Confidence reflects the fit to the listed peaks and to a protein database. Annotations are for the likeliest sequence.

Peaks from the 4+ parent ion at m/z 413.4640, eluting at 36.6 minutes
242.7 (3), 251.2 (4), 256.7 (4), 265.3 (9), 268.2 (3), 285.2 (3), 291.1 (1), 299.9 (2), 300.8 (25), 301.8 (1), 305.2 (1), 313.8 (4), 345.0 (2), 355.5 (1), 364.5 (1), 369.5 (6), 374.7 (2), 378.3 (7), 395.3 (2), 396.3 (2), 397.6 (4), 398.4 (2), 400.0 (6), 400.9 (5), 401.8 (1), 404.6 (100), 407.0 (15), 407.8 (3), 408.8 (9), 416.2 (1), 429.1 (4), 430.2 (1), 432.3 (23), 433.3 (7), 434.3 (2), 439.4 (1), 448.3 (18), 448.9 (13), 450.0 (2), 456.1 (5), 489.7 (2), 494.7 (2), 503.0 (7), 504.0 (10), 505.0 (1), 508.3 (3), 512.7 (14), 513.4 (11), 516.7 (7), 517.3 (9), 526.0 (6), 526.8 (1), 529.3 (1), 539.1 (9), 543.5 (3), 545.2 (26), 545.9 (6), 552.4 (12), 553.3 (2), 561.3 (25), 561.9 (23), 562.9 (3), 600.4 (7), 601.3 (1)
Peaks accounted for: 300.8 y5++, 448.3 y8++, 504.0 y9-H2O++, 512.7 y9++, 517.3 b9-H2O++, 561.3 y10++, 600.4 y5, 601.3 y5 13C
ID: Q[+0.9840]RFPPETGHPSLQR
Confidence in the match: 0.40
Other candidates: QRFPPETGHPSLQ[+0.9840]R (0.25); QRFPPETGHPSLQR picked at isotope +1 (0.05); something else (0.30)

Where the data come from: The sample analysed here came from Mus musculus. Sample details: material: purified recombinant protein (ISM1-His); genotype: recombinant His-tagged Ism1; method: LC-MS, 6220 time-of-flight. Peptides were produced with trypsin as the protease. Fragmentation: CID. Fragment masses are of low resolution, good to about 0.5 m/z.